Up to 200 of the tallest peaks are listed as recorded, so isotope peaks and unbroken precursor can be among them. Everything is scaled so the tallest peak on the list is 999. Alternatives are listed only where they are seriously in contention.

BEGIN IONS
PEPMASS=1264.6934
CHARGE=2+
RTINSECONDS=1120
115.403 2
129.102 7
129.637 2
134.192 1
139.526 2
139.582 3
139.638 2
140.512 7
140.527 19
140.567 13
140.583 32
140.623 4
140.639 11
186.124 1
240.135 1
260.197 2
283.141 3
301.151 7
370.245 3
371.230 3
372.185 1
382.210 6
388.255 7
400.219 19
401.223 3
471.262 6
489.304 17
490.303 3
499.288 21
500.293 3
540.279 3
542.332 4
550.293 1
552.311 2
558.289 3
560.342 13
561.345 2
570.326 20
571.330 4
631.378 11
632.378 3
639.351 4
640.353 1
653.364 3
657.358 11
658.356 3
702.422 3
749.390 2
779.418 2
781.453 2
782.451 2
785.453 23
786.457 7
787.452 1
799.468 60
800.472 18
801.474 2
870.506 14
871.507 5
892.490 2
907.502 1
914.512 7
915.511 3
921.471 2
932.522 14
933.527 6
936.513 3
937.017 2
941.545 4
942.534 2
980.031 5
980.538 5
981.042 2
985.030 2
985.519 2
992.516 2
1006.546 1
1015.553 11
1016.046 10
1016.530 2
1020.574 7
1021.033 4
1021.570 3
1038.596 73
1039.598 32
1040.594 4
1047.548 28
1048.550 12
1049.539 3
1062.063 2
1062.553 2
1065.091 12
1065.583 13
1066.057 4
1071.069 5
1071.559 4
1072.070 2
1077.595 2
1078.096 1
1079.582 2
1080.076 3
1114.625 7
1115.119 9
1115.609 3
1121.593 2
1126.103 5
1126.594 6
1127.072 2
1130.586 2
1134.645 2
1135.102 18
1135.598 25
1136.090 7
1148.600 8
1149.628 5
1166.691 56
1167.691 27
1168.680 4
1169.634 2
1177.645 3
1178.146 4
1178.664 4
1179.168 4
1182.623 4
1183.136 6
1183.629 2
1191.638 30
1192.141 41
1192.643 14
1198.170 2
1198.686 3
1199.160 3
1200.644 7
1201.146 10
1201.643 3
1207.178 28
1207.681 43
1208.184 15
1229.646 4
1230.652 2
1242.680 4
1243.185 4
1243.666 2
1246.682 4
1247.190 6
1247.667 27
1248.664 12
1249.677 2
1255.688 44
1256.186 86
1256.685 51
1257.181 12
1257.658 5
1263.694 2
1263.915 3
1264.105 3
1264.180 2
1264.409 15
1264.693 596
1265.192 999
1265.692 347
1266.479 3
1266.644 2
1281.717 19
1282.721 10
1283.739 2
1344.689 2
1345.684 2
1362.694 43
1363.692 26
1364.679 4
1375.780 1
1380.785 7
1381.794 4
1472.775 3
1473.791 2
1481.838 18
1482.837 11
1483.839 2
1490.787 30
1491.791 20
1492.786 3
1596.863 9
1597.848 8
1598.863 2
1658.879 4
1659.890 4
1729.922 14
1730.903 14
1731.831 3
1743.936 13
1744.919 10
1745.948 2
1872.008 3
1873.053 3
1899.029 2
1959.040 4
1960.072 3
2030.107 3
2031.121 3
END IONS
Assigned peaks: 260.197 is y2+ +LK, 388.255 is y3+ +Q, 489.304 is y4+ +T, 560.342 is y5+ +A, 631.378 is y6+ +A, 702.422 is y7+ +A, 799.468 is y8+ +P, 870.506 is y9+ +A, 941.545 is y10+ +A, 1038.596 is y11+ +P, 1166.691 is y12+ +K, 1281.717 is y13+ +D, 1380.785 is y14+ +V, 1481.838 is y15+ +T, 1596.863 is y16+ +D, 1743.936 is y17+ +F, 936.513 is y18++ +K, 980.031 is y19++ +S, 2030.107 is y20+ +A, 1015.553 is y20++, 1065.091 is y21++ +V, 1114.625 is y22++ +V, 1178.664 is y23++ +K, 1207.178 is y24++ +G, 301.151 is b3+ +DGK, 400.219 is b4+ +V, 499.288 is b5+ +V, 570.326 is b6+ +A, 657.358 is b7+ +S, 785.453 is b8+ +K, 932.522 is b9+ +F, 1047.548 is b10+ +D, 1148.600 is b11+ +T, 1247.667 is b12+ +V, 1362.694 is b13+ +D, 1490.787 is b14+ +K, 1658.879 is b16+ +PA, 1729.922 is b17+ +A, 985.030 is b20++ +PAA, 1071.069 is b22++ +AT, 1135.102 is b23++ +Q, 1191.638 is b24++ +L, 129.102 is y1-H2O+, 370.245 is y3-H2O+, 371.230 is y3-NH3+, 542.332 is y5-H2O+, 781.453 is y8-H2O+, 1006.546 is y20-H2O++, 1198.170 is y24-H2O++, 283.141 is b3-H2O+, 382.210 is b4-H2O+, 552.311 is b6-H2O+, 639.351 is b7-H2O+, 914.512 is b9-H2O+, 1130.586 is b11-H2O+, 1229.646 is b12-H2O+, 1344.689 is b13-H2O+, 1472.775 is b14-H2O+, 1062.063 is b22-H2O++, 1182.623 is b24-H2O++, 1255.688 is precursor-H2O++, 1256.186 is precursor-NH3++, 1264.693 is precursor++, 186.124 is GK internal, 240.135 is PAA internal, 540.279 is PAAATQ internal, 401.223 is b4+ isotope, 490.303 is y4+ isotope, 500.293 is b5+ isotope, 561.345 is y5+ isotope, 571.330 is b6+ isotope, 632.378 is y6+ isotope, 640.353 is b7-H2O+ isotope, 658.356 is b7+ isotope, 782.451 is y8-H2O+ isotope, 786.457 is b8+ isotope, 800.472 is y8+ isotope, 801.474 is y8+ 2nd isotope, 871.507 is y9+ isotope, 915.511 is b9-H2O+ isotope, 933.527 is b9+ isotope, 937.017 is y18++ isotope, 980.538 is y19++ isotope, 981.042 is y19++ 2nd isotope, 1016.046 is y20++ isotope, 1039.598 is y11+ isotope, 1040.594 is y11+ 2nd isotope, 1048.550 is b10+ isotope, 1115.119 is y22++ isotope, 1135.598 is b23++ isotope, 1136.090 is b23++ 2nd isotope, 1167.691 is y12+ isotope, 1179.168 is y23++ isotope, 1192.141 is b24++ isotope, 1192.643 is b24++ 2nd isotope, 1207.681 is y24++ isotope, 1208.184 is y24++ 2nd isotope, 1230.652 is b12-H2O+ isotope, 1248.664 is b12+ isotope, 1249.677 is b12+ 2nd isotope, 1256.685 is precursor-NH3++ isotope, 1257.181 is precursor-NH3++ 2nd isotope, 1265.192 is precursor++ isotope, 1265.692 is precursor++ 2nd isotope, 1282.721 is y13+ isotope, 1345.684 is b13-H2O+ isotope, 1363.692 is b13+ isotope, 1381.794 is y14+ isotope, 1482.837 is y15+ isotope, 1483.839 is y15+ 2nd isotope, 1491.791 is b14+ isotope, 1492.786 is b14+ 2nd isotope, 1659.890 is b16+ isotope, 2031.121 is y20+ isotope
What it could be:
1. DGKVVASKFDTVDKPAAPAAATQLK, probability 0.99
Modified residues: none; Intensity explained: 90%; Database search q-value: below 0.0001; Neutral mass: 2527.372 Da; Order taken from the database: none

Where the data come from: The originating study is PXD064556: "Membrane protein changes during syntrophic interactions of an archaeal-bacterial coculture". Organisms in this study: Nitratidesulfovibrio vulgaris str. Hildenborough and Methanococcus maripaludis S2. Sample details: treatment: monoculture; material: whole cells; medium: CCMA medium, anaerobic, 37 °C; time: stationary phase. Peptides were produced with trypsin as the protease. Fragmentation by HCD; spectra measured on Orbitrap Exploris 480.